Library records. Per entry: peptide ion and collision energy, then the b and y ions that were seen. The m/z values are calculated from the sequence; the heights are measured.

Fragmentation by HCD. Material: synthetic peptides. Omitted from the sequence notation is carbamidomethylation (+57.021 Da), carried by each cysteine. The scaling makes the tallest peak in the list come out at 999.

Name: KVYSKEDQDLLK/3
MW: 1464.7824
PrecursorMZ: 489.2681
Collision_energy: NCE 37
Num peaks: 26
147.113 999 y1
228.171 118 b2
260.197 415 y2
373.281 259 y3
391.234 90 b3
425.719 50 b7++
478.266 93 b4
488.308 197 y4
489.748 17 b8++
494.769 163 y8++
538.285 204 y9++
547.262 151 b9++
606.361 61 b5
616.366 183 y5
619.817 157 y10++
660.346 22 b11++
669.351 53 y11++
731.393 323 y6
735.404 25 b6
850.430 61 b7
860.436 523 y7
978.489 18 b8
988.531 137 y8
1075.563 259 y9
1093.516 78 b9
1238.626 27 y10

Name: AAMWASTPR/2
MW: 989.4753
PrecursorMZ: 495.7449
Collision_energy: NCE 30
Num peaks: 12
143.081 93 b2
175.119 27 y1
272.172 69 y2
274.122 88 b3
359.188 54 y6++
373.219 54 y3
424.708 29 y7++
460.251 370 y4
531.289 999 y5
717.368 776 y6
848.408 184 y7
919.445 11 y8

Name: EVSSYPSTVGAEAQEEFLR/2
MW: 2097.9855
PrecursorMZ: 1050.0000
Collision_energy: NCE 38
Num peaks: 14
175.119 535 y1
229.118 385 b2
288.203 86 y2
435.271 310 y3
564.314 255 y4
693.357 100 y5
821.415 170 y6
892.452 463 y7
1021.495 219 y8
1092.532 171 y9
1149.553 999 y10
1248.622 312 y11
1436.702 239 y13
1533.754 917 y14